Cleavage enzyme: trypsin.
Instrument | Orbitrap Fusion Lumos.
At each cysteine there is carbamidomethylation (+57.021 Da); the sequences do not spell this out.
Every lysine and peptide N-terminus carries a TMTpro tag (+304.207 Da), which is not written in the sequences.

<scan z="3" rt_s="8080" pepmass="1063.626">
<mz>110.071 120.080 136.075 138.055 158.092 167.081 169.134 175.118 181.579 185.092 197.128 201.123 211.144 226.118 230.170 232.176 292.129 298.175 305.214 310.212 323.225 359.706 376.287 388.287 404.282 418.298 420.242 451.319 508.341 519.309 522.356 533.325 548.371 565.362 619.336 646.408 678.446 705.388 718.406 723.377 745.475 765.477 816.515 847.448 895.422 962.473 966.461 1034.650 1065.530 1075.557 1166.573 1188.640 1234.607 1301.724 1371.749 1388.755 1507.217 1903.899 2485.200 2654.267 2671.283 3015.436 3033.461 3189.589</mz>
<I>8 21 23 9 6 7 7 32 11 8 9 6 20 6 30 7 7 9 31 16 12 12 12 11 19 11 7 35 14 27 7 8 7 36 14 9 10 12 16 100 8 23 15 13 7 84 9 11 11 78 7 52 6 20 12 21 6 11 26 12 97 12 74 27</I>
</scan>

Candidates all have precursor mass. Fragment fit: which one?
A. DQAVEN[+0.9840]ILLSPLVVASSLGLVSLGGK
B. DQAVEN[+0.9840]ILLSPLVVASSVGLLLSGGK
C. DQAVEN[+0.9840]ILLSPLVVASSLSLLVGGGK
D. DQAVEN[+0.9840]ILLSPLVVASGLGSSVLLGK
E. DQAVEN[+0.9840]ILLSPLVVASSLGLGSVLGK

Chosen: A (DQAVEN[+0.9840]ILLSPLVVASSLGLVSLGGK). For the b and y ions, the match counts are 15 for A, 13 for B, 13 for C, 11 for D and 12 for E.

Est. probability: 0.99
Fragment ions: 298.175: internal LSP | 305.214: tag ion | 310.212: internal PLV | 420.242: b1+ | 451.319: y1+ | 508.341: y2+ | 565.362: y3+ | 619.336: b3+ | 678.446: y4+ | 718.406: b4+ | 765.477: y5+ | 847.448: b5+ | 962.473: b6+ | 1034.650: y8+ | 1075.557: b7+ | 1188.640: b8+ | 1301.724: b9+ | 1388.755: b10+